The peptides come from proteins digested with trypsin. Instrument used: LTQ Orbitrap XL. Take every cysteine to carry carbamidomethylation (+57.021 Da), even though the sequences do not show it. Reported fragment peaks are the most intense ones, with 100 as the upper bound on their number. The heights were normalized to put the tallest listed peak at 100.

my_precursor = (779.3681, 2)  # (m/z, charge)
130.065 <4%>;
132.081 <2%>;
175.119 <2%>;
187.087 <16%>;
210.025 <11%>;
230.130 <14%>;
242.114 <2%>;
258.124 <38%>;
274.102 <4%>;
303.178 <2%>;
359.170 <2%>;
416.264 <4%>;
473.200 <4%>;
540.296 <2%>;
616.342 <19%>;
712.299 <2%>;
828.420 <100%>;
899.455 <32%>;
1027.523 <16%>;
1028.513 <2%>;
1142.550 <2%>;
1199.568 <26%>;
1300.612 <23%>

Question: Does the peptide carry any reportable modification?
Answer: No, nothing to report.

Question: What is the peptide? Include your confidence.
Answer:
- AWTGDQAPDAEIQR 99%

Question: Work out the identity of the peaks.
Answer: [(175.119, "y1"), (303.178, "y2"), (416.264, "y3"), (616.342, "y5"), (828.420, "y7"), (899.455, "y8"), (1027.523, "y9"), (1142.550, "y10"), (1199.568, "y11"), (1300.612, "y12"), (258.124, "b2"), (359.170, "b3"), (712.299, "b7-H2O"), (230.130, "a2"), (274.102, "internal TGD")]